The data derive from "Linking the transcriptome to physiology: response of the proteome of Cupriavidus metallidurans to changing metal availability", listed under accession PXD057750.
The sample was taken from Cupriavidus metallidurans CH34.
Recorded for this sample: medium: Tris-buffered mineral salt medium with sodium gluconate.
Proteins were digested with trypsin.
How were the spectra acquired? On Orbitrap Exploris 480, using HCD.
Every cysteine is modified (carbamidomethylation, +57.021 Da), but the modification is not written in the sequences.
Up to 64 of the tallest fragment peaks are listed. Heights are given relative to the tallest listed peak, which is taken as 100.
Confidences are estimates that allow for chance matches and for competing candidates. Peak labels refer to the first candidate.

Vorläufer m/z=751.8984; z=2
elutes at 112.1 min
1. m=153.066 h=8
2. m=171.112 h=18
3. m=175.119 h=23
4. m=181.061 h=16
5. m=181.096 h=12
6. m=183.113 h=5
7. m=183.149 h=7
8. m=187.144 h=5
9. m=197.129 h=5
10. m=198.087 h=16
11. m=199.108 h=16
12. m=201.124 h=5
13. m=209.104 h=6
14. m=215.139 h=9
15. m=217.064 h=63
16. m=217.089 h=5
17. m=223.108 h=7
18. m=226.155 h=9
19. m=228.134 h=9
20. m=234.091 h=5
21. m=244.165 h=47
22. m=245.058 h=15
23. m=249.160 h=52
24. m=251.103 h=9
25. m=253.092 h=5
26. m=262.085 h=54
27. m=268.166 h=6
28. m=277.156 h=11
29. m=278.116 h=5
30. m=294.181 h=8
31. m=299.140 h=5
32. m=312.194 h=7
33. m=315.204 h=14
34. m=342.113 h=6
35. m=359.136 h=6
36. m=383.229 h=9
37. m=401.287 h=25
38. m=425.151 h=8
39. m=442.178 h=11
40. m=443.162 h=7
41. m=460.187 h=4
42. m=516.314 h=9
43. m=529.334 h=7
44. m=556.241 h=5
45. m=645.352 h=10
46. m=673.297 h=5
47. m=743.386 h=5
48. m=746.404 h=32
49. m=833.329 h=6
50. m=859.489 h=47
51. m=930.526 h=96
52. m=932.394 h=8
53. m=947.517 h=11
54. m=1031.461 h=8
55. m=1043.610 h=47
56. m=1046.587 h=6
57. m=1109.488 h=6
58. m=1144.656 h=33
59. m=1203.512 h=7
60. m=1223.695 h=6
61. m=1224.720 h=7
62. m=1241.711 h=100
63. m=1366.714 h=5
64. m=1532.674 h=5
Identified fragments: y1 +R 175.119, y3 +LI 401.287, y4 +D 516.314, y5 +E 645.352, y6 +T 746.404, y7 +L 859.489, y8 +A 930.526, y9 +L 1043.610, y10 +T 1144.656, y11 +P 1241.711, b2 +M(+15.99)N 262.085, b3 +P 359.136, b4 +T 460.187, y11-H2O 1223.695, b2-CH4SO 198.087, b2-NH3 245.058, b3-NH3 342.113, b4-H2O 442.178, b4-NH3 443.162, b5-NH3 556.241, a2 234.091, parent-NH3++ 743.386, int PT-CO 171.112, int PT-H2O 181.096, int TL-CO 187.144, int TL-H2O 197.129, int PT 199.108, int TL 215.139, int PTL-H2O 294.181, int PTL 312.194, int PTLA 383.229
Interpretation: M(+15.99)NPTLALTEDLIR
Est. probability: 99%
Runners-up: none close
PTMs: oxidation on M1 | Chemical formula: C64H111N17O22S | Share of listed intensity explained: 63% | Bond coverage: 10 of 12 | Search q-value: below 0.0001 | Taxon: Cupriavidus metallidurans | Neutral mass: 1501.782 Da | Order not shown by the fragments: M1-N2